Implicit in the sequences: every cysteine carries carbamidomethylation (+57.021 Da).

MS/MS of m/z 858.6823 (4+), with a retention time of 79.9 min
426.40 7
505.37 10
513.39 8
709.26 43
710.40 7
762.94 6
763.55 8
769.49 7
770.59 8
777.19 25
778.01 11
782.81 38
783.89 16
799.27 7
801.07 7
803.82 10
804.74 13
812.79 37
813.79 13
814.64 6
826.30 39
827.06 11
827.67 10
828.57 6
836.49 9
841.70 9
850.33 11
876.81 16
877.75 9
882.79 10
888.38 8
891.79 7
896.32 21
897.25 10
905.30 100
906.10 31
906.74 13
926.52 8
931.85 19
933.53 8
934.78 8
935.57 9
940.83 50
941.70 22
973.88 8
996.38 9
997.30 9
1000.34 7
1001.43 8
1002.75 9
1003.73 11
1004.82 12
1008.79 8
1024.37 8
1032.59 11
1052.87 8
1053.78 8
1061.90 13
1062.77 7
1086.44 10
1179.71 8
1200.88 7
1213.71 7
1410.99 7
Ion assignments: {"y13(2+)": 709.26, "b8": 770.59, "b14(2+)": 777.19, "y14(2+)": 782.81, "y22(3+)": 801.07, "b15(2+)": 812.79, "y15(2+)": 826.30, "y16(2+)": 876.81, "y24(3+)": 888.38, "y17(2+)": 905.30, "b9": 933.53, "y18(2+)": 940.83, "y19(2+)": 1004.82, "b19(2+)": 1008.79, "b10": 1032.59, "y20(2+)": 1061.90, "b11": 1179.71, "y22(2+)": 1200.88}
Assignment: KEEVGGAVYVFMNQAGTSFPDQPSLLLHGPSR
How sure: fairly confident
Modified residues: none; Molecular formula: C153H235N41O47S; Monoisotopic mass: 3430.6980 Da; Mass error: +0.6 ppm; Share of listed intensity explained: 49%; Cleavages seen: 12 of 31; Organism: Rattus norvegicus; Measured neutral mass: 3430.700 Da; Order not shown by the fragments: K1-V8, P20-R32

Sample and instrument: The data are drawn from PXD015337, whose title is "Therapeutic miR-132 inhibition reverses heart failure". Material from Rattus norvegicus was analysed. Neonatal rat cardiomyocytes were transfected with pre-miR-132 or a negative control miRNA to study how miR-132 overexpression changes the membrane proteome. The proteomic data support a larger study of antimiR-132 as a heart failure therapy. Membrane protein extraction (Mem-PER kit), urea/thiourea denaturation, DTT/iodoacetamide, acetone precipitation, trypsin digestion, C18 cleanup; nanoLC 2 h gradient, Orbitrap Fusion Lumos, CID MS2 in ion trap; each sample injected twice. Proteins were cut into peptides with trypsin. The mass spectrometer was Orbitrap Fusion Lumos. MS2 resolution: low (0.5 m/z tolerance).